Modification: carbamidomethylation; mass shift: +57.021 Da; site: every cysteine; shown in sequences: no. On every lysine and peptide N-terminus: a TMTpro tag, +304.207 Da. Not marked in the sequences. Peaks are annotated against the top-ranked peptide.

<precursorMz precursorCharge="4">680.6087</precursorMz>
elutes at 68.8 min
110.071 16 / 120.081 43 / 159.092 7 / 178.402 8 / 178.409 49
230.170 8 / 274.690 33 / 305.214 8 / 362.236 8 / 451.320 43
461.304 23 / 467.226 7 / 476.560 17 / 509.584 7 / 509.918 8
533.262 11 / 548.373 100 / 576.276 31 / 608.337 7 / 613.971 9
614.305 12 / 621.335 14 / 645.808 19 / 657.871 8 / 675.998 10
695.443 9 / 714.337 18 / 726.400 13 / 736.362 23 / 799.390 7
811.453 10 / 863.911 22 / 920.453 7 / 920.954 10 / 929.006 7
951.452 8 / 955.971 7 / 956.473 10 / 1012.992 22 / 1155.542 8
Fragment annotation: y1+ = 451.320; y2+ = 548.373; y2++ = 274.690; y3+ = 695.443; y8++ = 608.337; y9++ = 657.871; y10++ = 726.400; y12++ = 811.453; b1+ = 362.236; b2+ = 461.304; b3+ = 621.335; b4+ = 736.362; b6+ = 951.452; b8+ = 1155.542; b13++ = 863.911; b14++ = 920.453; b15++ = 955.971; b16++ = 1012.992; H immonium = 110.071; F immonium = 120.081; cleaved tag = 305.214; b14++ M+1 = 920.954; b15++ M+1 = 956.473
First choice: GVCDQSFGIHVAELANFPK + a sodium ion in place of a proton (+21.982 Da) (site open) [good, 90%]
From protein: DNA mismatch repair protein Msh2 (MSH2, P43246); Position in protein: 820-838; Species: Homo sapiens; Neutral mass: 2718.406 Da

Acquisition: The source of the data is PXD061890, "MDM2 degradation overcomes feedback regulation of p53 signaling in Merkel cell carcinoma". The sample comes from Homo sapiens. The digest was prepared with trypsin. Peptides were fragmented with HCD and the spectra were recorded on Orbitrap Fusion Lumos.